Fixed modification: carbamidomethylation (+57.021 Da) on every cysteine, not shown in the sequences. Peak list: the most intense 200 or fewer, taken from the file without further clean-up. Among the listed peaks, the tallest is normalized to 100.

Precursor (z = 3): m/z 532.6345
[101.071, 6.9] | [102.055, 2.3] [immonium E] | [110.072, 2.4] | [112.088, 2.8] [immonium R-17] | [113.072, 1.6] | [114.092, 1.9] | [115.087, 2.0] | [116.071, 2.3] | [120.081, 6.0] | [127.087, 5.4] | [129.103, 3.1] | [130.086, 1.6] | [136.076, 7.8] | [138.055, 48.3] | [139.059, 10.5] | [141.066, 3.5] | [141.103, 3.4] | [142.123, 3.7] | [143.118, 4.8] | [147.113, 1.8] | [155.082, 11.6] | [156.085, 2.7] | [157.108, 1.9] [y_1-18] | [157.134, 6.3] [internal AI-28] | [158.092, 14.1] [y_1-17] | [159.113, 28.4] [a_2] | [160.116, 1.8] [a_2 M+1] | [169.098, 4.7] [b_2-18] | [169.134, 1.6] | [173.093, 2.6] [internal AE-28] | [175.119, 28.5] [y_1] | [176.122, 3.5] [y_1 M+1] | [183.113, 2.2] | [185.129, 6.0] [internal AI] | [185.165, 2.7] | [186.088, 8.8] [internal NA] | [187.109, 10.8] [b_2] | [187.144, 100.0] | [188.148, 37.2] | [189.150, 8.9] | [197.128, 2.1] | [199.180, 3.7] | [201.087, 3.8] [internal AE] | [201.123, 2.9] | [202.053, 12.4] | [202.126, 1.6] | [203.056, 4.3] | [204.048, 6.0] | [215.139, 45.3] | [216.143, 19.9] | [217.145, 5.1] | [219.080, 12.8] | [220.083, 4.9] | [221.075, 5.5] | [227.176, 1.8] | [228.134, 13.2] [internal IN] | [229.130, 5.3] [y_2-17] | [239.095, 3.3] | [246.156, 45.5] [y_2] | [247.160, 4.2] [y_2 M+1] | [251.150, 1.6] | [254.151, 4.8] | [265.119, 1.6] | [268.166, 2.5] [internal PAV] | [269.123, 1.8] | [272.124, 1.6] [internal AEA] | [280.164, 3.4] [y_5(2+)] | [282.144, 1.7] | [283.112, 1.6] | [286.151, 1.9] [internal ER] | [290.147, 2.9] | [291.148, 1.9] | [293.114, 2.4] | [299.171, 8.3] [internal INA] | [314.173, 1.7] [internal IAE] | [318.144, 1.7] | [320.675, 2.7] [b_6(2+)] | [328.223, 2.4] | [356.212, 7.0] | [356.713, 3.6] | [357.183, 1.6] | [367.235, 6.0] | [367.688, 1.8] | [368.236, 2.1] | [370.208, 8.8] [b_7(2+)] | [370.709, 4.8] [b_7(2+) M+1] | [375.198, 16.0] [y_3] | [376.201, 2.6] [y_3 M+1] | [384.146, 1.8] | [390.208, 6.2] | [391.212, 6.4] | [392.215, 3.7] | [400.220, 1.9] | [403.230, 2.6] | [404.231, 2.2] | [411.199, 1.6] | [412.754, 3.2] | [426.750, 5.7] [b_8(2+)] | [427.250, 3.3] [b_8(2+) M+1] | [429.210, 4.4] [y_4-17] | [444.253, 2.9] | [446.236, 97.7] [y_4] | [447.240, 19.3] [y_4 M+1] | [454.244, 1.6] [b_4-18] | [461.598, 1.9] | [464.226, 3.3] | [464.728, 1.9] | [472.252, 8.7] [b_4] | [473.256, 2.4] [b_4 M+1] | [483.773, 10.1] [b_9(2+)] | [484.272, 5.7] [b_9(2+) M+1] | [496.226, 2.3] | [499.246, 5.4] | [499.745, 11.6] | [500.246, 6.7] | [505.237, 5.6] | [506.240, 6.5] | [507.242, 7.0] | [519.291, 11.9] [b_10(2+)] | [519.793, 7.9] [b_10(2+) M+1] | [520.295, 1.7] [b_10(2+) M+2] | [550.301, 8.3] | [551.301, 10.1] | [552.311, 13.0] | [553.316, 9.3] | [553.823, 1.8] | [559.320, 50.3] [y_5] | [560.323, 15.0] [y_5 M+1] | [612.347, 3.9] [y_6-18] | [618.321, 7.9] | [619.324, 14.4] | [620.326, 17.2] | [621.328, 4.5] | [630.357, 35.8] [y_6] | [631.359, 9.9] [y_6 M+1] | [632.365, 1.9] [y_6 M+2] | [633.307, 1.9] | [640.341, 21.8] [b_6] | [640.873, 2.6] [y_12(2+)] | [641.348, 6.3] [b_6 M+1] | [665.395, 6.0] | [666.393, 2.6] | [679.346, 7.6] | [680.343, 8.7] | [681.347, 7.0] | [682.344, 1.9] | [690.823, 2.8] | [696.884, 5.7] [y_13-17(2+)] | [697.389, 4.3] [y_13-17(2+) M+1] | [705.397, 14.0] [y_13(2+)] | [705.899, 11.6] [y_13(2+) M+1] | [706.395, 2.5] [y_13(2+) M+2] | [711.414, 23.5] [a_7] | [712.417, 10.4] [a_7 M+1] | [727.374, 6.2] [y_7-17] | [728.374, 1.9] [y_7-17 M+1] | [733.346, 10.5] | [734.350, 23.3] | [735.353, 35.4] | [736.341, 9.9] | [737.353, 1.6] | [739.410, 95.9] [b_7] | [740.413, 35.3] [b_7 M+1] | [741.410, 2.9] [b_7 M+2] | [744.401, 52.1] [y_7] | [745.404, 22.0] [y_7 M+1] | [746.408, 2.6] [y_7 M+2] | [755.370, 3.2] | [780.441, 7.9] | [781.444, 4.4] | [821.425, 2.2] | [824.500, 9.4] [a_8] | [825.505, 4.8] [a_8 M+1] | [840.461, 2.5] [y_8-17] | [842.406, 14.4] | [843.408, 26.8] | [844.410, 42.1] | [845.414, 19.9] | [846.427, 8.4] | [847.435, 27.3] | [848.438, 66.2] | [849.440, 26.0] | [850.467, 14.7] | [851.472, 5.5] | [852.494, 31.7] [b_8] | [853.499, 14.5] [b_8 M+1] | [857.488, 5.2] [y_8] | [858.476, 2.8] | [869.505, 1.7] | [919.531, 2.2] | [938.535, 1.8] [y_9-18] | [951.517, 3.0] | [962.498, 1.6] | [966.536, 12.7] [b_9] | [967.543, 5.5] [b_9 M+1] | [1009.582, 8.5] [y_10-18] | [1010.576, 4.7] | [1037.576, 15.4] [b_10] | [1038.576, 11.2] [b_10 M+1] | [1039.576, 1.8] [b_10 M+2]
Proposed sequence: SVERPAVINAIAEAR [very strong, 99%]
Modified residues: none; Formula: C68H118N22O22; Mass error: +1.6 ppm; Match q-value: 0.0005; Neutral mass: 1594.882 Da

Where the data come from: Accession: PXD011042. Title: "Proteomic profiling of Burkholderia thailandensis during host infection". The study's record names Homo sapiens and Burkholderia thailandensis. Sample details: extract: total lysate (input); fraction: gel band 9. Proteolysis: trypsin. Mass spectrometer used: Q Exactive.